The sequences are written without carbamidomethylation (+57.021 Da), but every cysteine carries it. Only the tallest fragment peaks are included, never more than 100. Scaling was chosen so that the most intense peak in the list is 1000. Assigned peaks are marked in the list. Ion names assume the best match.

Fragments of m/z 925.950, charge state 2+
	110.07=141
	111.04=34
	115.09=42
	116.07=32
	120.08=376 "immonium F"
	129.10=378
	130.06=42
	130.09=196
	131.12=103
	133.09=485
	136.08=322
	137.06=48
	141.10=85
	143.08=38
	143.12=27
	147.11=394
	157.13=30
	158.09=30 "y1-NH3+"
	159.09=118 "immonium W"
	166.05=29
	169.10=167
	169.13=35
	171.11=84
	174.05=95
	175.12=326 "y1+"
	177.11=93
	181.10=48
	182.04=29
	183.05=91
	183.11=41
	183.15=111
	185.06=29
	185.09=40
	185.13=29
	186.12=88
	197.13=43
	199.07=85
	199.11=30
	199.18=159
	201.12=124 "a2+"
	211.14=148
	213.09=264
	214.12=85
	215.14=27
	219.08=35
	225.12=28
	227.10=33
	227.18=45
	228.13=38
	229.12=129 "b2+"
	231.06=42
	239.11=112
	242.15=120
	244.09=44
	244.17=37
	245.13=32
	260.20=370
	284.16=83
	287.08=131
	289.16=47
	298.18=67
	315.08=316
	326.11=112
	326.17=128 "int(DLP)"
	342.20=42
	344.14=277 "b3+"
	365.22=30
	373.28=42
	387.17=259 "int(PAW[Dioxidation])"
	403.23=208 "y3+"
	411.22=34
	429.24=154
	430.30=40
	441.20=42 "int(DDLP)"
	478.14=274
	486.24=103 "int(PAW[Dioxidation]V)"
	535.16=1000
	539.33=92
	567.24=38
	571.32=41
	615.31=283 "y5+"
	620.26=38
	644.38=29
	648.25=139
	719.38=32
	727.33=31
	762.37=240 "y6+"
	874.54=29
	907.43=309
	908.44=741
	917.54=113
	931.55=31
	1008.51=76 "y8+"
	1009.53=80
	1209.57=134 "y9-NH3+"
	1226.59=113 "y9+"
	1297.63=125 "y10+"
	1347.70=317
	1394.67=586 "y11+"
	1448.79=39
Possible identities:
1) LDDLPAW[Dioxidation]VFFPDVER, highly likely
Molecular formula: C87H123N19O26
Theoretical neutral mass: 1849.8887 Da
Bonds covered: 10 of 14
Order taken from the database: L1-D2, V8-F9, P11-D12, V13-E14

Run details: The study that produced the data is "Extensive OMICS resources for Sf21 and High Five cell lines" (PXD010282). The study covers Spodoptera frugiperda and Trichoplusia ni. The sample: strain: Sf21; material: cells; extract: tryptic peptides, high pH reversed-phase prefractionated; method: MaxQuant Andromeda peak list, HCD FTMS. Protease used: trypsin. Peaks come from MaxQuant's processed lists, in which most multiply charged fragments are given as 1+.